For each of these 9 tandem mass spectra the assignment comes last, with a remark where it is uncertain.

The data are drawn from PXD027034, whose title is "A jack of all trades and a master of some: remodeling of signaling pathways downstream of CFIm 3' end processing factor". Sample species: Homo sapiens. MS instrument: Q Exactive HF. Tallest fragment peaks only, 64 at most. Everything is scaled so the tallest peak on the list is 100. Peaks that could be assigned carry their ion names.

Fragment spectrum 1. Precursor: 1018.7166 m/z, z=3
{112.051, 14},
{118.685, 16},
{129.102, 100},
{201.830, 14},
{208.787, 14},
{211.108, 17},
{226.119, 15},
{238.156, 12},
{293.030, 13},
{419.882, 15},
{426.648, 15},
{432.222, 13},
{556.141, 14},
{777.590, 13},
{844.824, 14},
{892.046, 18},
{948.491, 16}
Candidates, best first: no confident match

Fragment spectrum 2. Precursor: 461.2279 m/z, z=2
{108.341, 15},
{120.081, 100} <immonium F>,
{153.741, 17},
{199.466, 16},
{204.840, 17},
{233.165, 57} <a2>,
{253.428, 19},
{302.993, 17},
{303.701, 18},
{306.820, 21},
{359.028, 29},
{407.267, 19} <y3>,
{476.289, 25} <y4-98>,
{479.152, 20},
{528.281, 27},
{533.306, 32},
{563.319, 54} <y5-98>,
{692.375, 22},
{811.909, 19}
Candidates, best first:
  FLSS(+79.97)LFK, 0.85
  FLS(+79.97)SLFK, 0.10
Precursor mass error: +0.4 ppm

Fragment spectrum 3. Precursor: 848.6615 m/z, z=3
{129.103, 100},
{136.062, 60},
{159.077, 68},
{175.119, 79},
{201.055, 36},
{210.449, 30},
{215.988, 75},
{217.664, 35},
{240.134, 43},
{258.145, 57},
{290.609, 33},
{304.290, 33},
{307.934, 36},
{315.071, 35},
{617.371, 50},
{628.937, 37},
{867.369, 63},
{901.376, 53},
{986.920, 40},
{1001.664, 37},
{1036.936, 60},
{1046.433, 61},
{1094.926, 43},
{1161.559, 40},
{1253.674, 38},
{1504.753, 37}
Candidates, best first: no peptide assigned

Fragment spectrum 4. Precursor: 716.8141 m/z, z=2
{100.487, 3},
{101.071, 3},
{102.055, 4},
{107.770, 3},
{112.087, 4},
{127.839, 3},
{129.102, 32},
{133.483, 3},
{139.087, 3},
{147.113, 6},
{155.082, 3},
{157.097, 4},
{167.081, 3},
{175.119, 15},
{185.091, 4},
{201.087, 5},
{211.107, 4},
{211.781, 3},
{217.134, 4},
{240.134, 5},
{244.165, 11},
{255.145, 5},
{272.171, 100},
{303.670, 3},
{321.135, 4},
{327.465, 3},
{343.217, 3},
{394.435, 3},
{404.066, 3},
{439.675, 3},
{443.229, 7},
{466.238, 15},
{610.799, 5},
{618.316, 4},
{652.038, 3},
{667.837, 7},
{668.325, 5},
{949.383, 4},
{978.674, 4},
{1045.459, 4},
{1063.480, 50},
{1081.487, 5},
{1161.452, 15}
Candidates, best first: unidentified

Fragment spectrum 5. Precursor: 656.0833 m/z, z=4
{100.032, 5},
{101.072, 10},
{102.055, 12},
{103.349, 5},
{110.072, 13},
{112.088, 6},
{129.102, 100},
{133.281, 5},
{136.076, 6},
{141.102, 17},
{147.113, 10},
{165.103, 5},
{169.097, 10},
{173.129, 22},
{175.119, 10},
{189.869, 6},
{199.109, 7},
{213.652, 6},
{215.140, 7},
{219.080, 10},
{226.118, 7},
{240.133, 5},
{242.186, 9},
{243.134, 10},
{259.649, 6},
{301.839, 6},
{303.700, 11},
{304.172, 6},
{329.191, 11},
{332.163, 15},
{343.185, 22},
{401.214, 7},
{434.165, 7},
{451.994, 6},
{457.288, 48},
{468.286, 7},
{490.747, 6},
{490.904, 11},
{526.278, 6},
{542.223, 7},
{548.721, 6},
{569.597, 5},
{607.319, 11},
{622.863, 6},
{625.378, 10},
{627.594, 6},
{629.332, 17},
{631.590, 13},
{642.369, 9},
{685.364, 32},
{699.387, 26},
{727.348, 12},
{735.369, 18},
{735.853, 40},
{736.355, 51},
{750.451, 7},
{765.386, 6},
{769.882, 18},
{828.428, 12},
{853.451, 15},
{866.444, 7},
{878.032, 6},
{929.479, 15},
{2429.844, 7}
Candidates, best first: no peptide assigned

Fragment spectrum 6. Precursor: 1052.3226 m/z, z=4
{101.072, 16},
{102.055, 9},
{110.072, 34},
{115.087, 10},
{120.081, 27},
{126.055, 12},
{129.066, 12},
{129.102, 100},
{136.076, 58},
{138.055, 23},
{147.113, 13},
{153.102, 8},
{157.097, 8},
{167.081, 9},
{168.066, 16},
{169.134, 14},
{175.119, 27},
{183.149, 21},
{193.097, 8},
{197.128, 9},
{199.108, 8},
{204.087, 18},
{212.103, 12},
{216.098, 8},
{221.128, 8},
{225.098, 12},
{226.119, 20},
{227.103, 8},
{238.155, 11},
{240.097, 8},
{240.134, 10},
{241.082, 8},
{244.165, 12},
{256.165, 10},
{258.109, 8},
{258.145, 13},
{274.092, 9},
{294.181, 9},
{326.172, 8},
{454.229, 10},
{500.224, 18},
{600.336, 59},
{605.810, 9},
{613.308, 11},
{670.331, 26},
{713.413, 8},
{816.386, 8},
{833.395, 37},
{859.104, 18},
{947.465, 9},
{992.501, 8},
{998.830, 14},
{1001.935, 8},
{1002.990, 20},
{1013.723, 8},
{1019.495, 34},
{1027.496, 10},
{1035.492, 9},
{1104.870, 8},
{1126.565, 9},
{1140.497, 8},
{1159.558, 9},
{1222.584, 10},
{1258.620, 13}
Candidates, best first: no peptide assigned

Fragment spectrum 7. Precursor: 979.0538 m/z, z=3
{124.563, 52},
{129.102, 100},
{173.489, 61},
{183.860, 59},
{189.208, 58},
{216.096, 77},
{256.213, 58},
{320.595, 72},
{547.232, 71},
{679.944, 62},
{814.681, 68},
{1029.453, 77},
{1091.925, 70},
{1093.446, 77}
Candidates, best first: not identified

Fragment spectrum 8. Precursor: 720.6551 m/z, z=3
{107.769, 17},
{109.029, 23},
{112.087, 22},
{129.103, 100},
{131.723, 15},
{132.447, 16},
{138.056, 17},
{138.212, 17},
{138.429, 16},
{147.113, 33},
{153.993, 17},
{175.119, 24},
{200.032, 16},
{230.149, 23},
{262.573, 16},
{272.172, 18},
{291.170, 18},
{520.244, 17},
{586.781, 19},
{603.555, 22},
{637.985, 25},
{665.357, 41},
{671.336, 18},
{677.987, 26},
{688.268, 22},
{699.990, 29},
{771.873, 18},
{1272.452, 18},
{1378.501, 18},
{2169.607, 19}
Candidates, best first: no reliable match

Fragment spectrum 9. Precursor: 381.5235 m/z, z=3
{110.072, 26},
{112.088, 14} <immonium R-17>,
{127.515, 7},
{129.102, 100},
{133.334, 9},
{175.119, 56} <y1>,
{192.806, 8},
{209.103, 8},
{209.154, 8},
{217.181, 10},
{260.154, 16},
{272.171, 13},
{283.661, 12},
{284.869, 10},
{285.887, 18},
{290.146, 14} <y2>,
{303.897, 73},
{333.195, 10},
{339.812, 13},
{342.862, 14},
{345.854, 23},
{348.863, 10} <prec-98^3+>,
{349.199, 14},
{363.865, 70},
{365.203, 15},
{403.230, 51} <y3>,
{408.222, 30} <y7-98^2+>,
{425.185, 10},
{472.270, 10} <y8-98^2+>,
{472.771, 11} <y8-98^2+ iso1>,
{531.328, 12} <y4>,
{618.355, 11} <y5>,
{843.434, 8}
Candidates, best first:
  TKS(+79.97)QSKLDR, 0.95
Precursor mass error: -0.5 ppm
From protein: Ras GTPase-activating protein nGAP (RASAL2, Q9UJF2)
Position in protein: 54-62